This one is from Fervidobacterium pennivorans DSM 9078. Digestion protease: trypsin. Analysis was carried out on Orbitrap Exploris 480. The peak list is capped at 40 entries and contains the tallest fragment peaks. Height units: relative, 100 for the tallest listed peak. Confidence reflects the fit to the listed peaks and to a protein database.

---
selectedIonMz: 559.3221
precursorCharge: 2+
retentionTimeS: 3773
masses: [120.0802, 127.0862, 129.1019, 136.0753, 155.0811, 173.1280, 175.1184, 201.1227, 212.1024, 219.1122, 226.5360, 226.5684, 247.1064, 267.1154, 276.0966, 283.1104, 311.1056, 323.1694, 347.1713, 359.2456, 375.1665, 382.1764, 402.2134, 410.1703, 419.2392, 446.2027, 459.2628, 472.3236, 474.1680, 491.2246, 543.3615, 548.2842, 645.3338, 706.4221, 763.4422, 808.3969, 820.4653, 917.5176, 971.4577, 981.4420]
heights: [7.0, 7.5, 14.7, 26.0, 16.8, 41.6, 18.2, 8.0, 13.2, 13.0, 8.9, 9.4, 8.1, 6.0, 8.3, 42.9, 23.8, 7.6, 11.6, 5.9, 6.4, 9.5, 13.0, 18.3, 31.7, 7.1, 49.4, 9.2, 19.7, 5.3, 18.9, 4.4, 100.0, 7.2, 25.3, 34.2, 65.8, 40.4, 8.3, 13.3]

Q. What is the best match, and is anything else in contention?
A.
1. SIPGGYAIALR 99%

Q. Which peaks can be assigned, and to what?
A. 127.0862 -> int(PG-CO), 136.0753 -> Y immonium, 155.0811 -> int(PG), 173.1280 -> a2, 175.1184 -> y1, 201.1227 -> b2, 212.1024 -> int(PGG), 375.1665 -> int(PGGY), 446.2027 -> int(PGGYA), 459.2628 -> y9++, 472.3236 -> y4, 543.3615 -> y5, 706.4221 -> y6, 763.4422 -> y7, 820.4653 -> y8, 917.5176 -> y9

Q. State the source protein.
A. Fervidolysin (fls, Q93LQ6), residues 547 to 557; the same sequence is also encoded elsewhere (other genes: 3).

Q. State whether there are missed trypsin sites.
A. None were missed.

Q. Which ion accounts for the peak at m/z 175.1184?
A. The ion y1 gives the peak at m/z 175.1184; it corresponds to the last residue (R), charge 1+.

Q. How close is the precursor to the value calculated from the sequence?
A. The calculated m/z is 559.3218, so the error is +0.5 ppm.